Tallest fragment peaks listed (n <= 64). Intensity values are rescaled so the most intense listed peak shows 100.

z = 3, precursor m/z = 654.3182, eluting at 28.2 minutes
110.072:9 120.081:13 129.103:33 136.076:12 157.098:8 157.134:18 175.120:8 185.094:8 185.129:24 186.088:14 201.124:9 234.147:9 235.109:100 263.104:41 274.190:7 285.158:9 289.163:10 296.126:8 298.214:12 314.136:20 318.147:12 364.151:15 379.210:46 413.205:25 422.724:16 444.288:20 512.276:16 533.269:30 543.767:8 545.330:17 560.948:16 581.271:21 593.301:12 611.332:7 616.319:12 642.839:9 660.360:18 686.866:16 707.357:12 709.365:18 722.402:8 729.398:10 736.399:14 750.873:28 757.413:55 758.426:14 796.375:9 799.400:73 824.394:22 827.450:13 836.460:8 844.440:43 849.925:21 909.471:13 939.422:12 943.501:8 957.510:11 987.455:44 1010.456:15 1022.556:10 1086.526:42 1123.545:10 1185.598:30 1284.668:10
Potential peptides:
1) DFTPSEVVVYDKYENR 0.99
Formula: C88H129N21O30; Precursor mass error: +5.8 ppm; Bonds covered: 13 of 15; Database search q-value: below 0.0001; Organism: Methanococcus maripaludis; Observed mass: 1959.933 Da
Annotated peaks:
110.072 9 unassigned
120.081 13 immonium F
129.103 33 unassigned
136.076 12 immonium Y
157.098 8 internal PS-CO
157.134 18 unassigned
175.120 8 y1
185.094 8 internal PS
185.129 24 unassigned
186.088 14 unassigned
201.124 9 unassigned
234.147 9 unassigned
235.109 100 a2
263.104 41 b2
274.190 7 unassigned
285.158 9 unassigned
289.163 10 y2
296.126 8 internal PSE-H2O
298.214 12 internal VVV
314.136 20 internal PSE
318.147 12 unassigned
364.151 15 b3
379.210 46 unassigned
413.205 25 internal PSEV
422.724 16 unassigned
444.288 20 unassigned
512.276 16 internal PSEVV
533.269 30 y13(3+)
543.767 8 y8(2+)
545.330 17 unassigned
560.948 16 unassigned
581.271 21 y4
593.301 12 y9(2+)
611.332 7 unassigned
616.319 12 unassigned
642.839 9 y10(2+)
660.360 18 unassigned
686.866 16 unassigned
707.357 12 y11(2+)
709.365 18 y5
722.402 8 unassigned
729.398 10 unassigned
736.399 14 unassigned
750.873 28 y12(2+)
757.413 55 unassigned
758.426 14 unassigned
796.375 9 unassigned
799.400 73 y13(2+)
824.394 22 y6
827.450 13 unassigned
836.460 8 unassigned
844.440 43 unassigned
849.925 21 y14(2+)
909.471 13 unassigned
939.422 12 unassigned
943.501 8 unassigned
957.510 11 unassigned
987.455 44 y7
1010.456 15 unassigned
1022.556 10 unassigned
1086.526 42 y8
1123.545 10 unassigned
1185.598 30 y9
1284.668 10 y10
Likely interfering peptide: MKEQVIDIATKDVVTVSPDTPISK (4+), giving 234.147 is y2; 545.330 is y5; 616.319 is b5; 660.360 is y6; 729.398 is b6; 757.413 is y7; 844.440 is y8; 957.510 is b8

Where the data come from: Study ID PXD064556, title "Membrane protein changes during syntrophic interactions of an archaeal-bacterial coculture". Organisms in this study: Nitratidesulfovibrio vulgaris str. Hildenborough and Methanococcus maripaludis S2. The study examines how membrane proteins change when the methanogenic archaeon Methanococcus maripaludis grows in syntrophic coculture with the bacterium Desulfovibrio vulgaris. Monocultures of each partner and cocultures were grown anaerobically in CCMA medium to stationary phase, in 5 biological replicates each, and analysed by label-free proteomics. Conditions of this sample: material: whole cells; medium: CCMA medium, anaerobic, 37 °C; time: stationary phase. Digestion was done with trypsin. Spectra were acquired by HCD fragmentation; the instrument was Orbitrap Exploris 480.